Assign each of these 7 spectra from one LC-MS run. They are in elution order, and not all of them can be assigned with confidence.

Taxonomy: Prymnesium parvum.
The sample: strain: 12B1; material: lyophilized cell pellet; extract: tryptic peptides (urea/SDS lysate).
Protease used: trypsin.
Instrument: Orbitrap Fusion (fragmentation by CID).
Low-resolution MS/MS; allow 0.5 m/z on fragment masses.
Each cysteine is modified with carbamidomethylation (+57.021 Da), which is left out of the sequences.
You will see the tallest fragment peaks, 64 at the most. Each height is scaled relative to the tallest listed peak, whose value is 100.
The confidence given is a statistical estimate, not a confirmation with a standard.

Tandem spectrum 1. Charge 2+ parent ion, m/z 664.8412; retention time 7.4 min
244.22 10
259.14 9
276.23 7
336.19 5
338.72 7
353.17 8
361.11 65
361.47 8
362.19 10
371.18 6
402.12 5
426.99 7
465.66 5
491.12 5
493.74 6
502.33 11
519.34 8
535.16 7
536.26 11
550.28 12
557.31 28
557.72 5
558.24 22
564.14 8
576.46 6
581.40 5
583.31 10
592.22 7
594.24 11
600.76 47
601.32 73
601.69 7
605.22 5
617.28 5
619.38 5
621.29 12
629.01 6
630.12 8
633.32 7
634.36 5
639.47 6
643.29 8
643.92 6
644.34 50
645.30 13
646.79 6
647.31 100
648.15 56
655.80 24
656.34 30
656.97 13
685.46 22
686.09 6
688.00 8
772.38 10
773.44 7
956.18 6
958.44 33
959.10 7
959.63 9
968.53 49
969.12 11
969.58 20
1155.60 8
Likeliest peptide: KLEGEKPADGER (98%)
Monoisotopic mass: 1327.6732 Da
Share of listed intensity explained: 35%
Cleavages seen: 5 of 11
Fragment matches: {"b3-H2O": 353.17, "y3": 361.11, "b3": 371.18, "b5": 557.31, "y11 2+": 600.76, "y6": 644.34, "y6 isotope": 645.30, "parent-H2O 2+": 655.80, "b6": 685.46, "y7": 772.38, "y9": 958.44, "b9": 968.53}

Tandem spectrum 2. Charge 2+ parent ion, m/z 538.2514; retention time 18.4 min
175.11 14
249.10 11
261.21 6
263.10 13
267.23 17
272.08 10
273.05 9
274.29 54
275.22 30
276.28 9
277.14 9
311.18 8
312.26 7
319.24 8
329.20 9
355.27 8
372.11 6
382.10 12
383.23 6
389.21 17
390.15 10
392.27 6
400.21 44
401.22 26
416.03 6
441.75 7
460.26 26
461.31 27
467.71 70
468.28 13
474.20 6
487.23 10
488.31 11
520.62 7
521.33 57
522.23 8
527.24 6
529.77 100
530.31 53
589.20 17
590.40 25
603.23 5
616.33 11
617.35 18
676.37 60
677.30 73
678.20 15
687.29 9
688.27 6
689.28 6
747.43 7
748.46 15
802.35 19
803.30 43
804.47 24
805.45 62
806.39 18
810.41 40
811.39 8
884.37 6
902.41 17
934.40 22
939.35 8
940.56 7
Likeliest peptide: AAEGASEADVR (99%)
Monoisotopic mass: 1074.4942 Da
Share of listed intensity explained: 31%
Cleavages seen: 9 of 10
Fragment matches: {"y1": 175.11, "b3": 272.08, "y2": 274.29, "b4-H2O": 311.18, "b4": 329.20, "b5-H2O": 382.10, "y3": 389.21, "b5": 400.21, "y4": 460.26, "y9 2+": 467.71, "b6": 487.23, "y5": 589.20, "b7": 616.33, "y6": 676.37, "b8": 687.29, "y7": 747.43, "b9": 802.35, "b10-NH3": 884.37}

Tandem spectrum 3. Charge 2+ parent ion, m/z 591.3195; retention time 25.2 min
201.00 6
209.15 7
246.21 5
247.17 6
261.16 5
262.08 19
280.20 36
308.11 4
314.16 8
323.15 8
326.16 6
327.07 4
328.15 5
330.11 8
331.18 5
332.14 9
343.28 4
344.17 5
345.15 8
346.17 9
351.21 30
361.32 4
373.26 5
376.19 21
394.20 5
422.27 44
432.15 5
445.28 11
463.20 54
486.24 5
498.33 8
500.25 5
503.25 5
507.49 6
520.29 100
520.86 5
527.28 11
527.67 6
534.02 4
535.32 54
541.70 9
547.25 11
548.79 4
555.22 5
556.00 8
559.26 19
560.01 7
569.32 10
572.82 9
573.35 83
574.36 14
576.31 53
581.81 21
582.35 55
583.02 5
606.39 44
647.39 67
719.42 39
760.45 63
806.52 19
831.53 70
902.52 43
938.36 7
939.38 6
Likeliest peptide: AAHAALALSNSR (99%)
Monoisotopic mass: 1180.6313 Da
Share of listed intensity explained: 70%
Cleavages seen: 9 of 11
Fragment matches: {"y2 or b3-H2O": 262.08, "b3": 280.20, "a4": 323.15, "b4": 351.21, "y3": 376.19, "a5": 394.20, "b5": 422.27, "y4-H2O": 445.28, "y4": 463.20, "y10 2+": 520.29, "b6": 535.32, "y11 2+": 556.00, "y5-NH3": 559.26, "y5": 576.31, "parent-H2O 2+": 582.35, "b7": 606.39, "y6": 647.39, "b8": 719.42, "y7": 760.45, "b9": 806.52, "y8": 831.53, "y9": 902.52}

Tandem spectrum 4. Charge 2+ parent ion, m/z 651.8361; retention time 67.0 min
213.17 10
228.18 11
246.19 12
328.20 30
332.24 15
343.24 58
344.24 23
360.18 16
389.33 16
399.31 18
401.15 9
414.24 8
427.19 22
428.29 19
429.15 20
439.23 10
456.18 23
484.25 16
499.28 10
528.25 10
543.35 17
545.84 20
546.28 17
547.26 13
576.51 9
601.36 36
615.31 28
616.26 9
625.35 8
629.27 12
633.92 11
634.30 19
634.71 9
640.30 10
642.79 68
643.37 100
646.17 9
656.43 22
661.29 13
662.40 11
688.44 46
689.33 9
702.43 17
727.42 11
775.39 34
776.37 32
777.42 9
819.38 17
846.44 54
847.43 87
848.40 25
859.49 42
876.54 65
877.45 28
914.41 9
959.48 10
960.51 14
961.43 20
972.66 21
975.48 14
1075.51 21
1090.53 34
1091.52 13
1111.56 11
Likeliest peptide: LVDVGMSPTEVR (99%)
Monoisotopic mass: 1301.6649 Da
Share of listed intensity explained: 35%
Cleavages seen: 6 of 11
Fragment matches: {"b2": 213.17, "b3": 328.20, "a4": 399.31, "b4": 427.19, "b5": 484.25, "y10 2+": 545.84, "y5": 601.36, "b6": 615.31, "b6 isotope": 616.26, "parent-H2O 2+": 642.79, "y6": 688.44, "y6 isotope": 689.33, "b7": 702.43, "y7": 819.38, "y8": 876.54, "y8 isotope": 877.45, "y9": 975.48, "y10": 1090.53, "y10 isotope": 1091.52}

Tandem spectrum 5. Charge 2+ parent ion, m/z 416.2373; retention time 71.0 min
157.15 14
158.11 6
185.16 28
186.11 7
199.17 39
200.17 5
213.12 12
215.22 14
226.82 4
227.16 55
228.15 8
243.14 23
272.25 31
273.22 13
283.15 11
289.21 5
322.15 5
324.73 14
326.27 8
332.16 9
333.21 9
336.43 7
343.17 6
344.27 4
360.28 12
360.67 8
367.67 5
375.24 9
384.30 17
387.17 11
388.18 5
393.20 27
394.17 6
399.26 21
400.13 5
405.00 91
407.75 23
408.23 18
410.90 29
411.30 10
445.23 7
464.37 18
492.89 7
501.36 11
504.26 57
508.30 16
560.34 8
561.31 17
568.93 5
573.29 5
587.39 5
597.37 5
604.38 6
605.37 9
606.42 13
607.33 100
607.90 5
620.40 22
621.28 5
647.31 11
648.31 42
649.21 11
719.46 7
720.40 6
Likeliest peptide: ALFLDPR (80%)
Fragment matches: {"a2 or y1-H2O": 157.15, "b2": 185.16, "y2": 272.25, "b3": 332.16, "y3": 387.17, "b4": 445.23, "b5": 560.34, "y5": 647.31}

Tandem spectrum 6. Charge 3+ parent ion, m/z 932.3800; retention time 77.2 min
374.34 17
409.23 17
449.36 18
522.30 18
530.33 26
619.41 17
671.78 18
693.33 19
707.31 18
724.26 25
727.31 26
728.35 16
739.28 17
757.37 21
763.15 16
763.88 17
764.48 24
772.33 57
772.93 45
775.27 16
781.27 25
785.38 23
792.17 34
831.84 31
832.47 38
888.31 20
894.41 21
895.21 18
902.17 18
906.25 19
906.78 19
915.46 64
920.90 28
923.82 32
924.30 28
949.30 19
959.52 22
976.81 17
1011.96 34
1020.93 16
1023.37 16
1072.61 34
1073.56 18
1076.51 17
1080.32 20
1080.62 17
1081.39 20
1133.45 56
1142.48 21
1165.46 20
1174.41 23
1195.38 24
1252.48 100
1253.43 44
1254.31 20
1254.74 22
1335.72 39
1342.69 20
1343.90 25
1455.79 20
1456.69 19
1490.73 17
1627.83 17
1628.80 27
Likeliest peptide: GQRPCADGCMPSLLGDGECDAVCNR (90%)
Monoisotopic mass: 2794.1350 Da
Share of listed intensity explained: 31%
Cleavages seen: 9 of 24
Fragment matches: {"y3": 449.36, "y4-H2O": 530.33, "y5": 619.41, "a7": 757.37, "b14 2+": 772.33, "b7": 785.38, "y15 2+": 831.84, "y7": 894.41, "y8": 1023.37, "y9": 1080.32, "b10": 1133.45, "b22 2+": 1174.41, "y10": 1195.38, "y11": 1252.48, "y11 isotope": 1253.43}

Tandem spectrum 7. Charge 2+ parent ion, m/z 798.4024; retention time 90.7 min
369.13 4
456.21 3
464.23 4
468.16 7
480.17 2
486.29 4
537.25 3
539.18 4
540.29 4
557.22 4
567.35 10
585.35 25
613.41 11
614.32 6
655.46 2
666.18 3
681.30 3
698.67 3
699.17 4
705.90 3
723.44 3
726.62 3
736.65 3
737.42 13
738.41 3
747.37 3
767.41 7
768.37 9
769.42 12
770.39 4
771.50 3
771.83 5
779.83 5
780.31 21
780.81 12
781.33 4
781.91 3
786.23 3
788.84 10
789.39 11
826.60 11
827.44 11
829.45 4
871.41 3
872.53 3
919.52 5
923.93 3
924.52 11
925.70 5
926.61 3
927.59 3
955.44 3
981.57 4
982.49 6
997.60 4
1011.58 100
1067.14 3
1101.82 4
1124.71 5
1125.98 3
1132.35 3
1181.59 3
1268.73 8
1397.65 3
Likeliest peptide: VVESGLPFGTEGFTR (99%)
Monoisotopic mass: 1594.7991 Da
Share of listed intensity explained: 38%
Cleavages seen: 6 of 14
Fragment matches: {"b6-H2O": 567.35, "b6": 585.35, "y7": 767.41, "parent-H2O 2+": 789.39, "b8": 829.45, "y9": 1011.58, "y10": 1124.71, "y11": 1181.59, "y12": 1268.73, "y13": 1397.65}